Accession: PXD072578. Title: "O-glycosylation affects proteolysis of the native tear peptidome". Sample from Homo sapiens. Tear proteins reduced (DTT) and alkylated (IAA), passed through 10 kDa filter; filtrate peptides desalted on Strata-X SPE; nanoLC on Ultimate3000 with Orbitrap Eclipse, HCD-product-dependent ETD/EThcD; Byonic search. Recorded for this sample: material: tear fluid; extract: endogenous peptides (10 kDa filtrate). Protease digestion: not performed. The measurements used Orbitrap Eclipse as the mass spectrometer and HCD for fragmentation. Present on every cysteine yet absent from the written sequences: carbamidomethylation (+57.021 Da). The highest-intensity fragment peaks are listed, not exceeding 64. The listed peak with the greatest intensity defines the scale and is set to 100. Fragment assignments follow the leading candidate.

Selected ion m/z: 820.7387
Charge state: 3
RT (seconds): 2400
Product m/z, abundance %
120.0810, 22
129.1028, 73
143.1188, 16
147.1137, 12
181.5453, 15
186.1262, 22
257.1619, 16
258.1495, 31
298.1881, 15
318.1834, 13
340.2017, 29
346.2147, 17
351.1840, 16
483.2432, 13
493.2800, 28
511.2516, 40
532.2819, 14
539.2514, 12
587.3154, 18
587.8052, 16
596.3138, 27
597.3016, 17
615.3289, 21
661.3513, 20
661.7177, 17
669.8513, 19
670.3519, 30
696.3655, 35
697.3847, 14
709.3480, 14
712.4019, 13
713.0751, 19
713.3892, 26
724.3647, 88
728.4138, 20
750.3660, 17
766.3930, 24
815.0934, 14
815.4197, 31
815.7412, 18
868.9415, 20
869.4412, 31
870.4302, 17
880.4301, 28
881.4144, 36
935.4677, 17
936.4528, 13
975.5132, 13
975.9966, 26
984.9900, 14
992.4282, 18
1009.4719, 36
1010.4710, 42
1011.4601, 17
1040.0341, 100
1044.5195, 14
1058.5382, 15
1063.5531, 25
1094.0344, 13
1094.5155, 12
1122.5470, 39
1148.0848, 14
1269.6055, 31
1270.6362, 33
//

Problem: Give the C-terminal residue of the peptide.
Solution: K, lysine.

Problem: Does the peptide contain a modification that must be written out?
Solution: Modifications to report: none.

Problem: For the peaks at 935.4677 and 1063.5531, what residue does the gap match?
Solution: The two peaks differ by 128.0854; this matches lysine (K), residue mass 128.0950.

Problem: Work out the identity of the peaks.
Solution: 147.1137 -> y1, 346.2147 -> y3, 493.2800 -> y4, 709.3480 -> y6, 766.3930 -> y7, 880.4301 -> y8, 1009.4719 -> y9, 1122.5470 -> y10, 1269.6055 -> y11, 868.9415 -> y16^2, 975.5132 -> y19^2, 186.1262 -> b2, 511.2516 -> b5, 724.3647 -> b8, 935.4677 -> b11, 1063.5531 -> b12, 532.2819 -> b12^2, 596.3138 -> b13^2, 669.8513 -> b14^2, 129.1028 -> y1-18, 257.1619 -> y2-18, 258.1495 -> y2-17, 992.4282 -> y9-17, 587.3154 -> b13-18^2, 587.8052 -> b13-17^2, 696.3655 -> a8, 340.2017 -> internal-PGGK, 351.1840 -> internal-HGGV, 615.3289 -> internal-PGGKQF, 120.0810 -> imm F, 670.3519 -> b14^2 isotope, 869.4412 -> y16^2 isotope, 1010.4710 -> y9 isotope

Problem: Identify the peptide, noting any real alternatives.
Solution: GKGMHGGVPGGKQFIENGSEFAQK (confidence 0.99)

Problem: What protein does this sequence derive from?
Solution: Extracellular glycoprotein lacritin (LACRT, Q9GZZ8), residues 103 to 126.

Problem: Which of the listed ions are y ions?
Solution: y1, y3, y4, y6, y7, y8, y9, y10, y11, y16 and y19.

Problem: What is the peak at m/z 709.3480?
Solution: The ion y6 accounts for m/z 709.3480: the last 6 residues (SEFAQK), charge 1+.

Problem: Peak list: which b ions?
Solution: b2, b5, b8, b11, b12, b13 and b14.